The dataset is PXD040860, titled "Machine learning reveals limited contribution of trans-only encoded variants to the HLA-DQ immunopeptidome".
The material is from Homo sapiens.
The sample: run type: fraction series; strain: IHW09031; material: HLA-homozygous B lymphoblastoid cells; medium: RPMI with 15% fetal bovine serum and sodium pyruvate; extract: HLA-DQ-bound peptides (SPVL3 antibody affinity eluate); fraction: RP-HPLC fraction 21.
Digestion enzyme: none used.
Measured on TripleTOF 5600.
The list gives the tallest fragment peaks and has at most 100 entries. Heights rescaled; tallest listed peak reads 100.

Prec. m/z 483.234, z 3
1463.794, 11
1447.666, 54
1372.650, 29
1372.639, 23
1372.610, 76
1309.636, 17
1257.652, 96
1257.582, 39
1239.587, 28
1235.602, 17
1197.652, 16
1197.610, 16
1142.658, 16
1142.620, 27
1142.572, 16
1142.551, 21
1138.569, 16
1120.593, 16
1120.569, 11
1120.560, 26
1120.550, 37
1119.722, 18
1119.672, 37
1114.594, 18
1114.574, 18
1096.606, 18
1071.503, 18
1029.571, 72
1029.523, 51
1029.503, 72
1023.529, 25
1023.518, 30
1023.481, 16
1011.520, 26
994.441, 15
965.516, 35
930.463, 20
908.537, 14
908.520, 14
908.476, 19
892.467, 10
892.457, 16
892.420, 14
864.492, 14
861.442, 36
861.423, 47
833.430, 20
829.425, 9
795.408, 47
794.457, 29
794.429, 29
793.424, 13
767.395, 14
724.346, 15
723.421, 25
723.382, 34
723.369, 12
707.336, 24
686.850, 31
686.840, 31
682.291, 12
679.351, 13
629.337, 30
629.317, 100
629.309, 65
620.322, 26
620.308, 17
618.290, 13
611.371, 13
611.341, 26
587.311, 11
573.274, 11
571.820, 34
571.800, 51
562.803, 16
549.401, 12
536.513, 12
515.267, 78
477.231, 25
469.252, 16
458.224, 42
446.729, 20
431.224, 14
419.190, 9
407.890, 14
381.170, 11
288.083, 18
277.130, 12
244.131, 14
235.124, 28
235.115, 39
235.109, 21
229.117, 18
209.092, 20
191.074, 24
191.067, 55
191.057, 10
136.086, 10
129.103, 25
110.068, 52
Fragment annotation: 629.32 [b10++]; 1257.65 [b10]; 515.27 [b8++]; 191.07 [y2]; 110.07 [a1]; 1029.52 [b8]; 571.80 [b9++]; 861.42 [b6]; 235.12 [b2]; 686.84 [b11++]; 1372.65 [b11]; 1239.59 [b10-H2O]; 1142.62 [b9]; 1011.52 [b8-H2O]; 477.23 [precursor-H2O+++]; 833.43 [a6]; 288.08 [y3-H2O]; 620.31 [b10-H2O++]; 562.80 [b9-H2O++]; 724.35 [precursor++]; 431.22 [b6++]; 587.31 [RFWP internal]; 419.19 [y4]
Possible peptides:
1. HPHRFWPAIDDG [98%]
PTMs: none
Chemical formula: C67H90N20O17
Theoretical neutral mass: 1446.6793 Da
Intensity explained: 32%
Bond coverage: 6 of 11
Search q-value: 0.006
Source protein: 5'-3' exonuclease PLD3 (PLD3, Q8IV08)
Protein's organism: Homo sapiens
Observed mass: 1446.680 Da
Order taken from the database: H1-P2, H3-W6, P7-A8